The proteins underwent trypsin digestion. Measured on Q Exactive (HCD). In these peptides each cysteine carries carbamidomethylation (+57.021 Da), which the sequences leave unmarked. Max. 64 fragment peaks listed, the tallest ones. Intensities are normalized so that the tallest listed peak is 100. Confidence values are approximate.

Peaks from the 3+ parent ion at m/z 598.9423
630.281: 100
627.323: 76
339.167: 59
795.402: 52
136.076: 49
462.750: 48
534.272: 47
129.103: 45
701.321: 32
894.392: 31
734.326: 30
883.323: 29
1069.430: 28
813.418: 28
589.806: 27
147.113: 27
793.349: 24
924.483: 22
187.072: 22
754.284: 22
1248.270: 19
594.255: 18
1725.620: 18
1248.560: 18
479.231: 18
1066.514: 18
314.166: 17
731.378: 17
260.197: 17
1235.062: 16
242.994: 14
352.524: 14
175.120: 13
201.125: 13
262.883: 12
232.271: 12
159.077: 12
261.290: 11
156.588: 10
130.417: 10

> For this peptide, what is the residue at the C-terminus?
Lysine, i.e. K.

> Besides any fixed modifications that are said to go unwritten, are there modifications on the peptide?
No, nothing to report.

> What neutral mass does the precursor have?
The calculation (m/z − 1.00728) × 3 returns 1793.805 Da.

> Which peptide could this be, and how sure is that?
- VRENQVSVECDATCK, 99%

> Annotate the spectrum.
147.113 (y1) | 479.231 (y4) | 594.255 (y5) | 754.284 (y6) | 883.323 (y7) | 1069.430 (y9) | 627.323 (b5) | 314.166 (b5(2+)) | 813.418 (b7) | 129.103 (y1-18) | 795.402 (b7-18)

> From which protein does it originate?
Nuclear transcription factor, X-box binding-like 1 (Nfxl1, E9Q8I7), residues 821 to 835.

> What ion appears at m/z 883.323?
For m/z 883.323, the assignment is y7: the last 7 residues (ECDATCK), charge 1+.

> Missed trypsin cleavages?
No cut occurred after R2, so the count is 1.

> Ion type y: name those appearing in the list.
y1, y4, y5, y6, y7 and y9.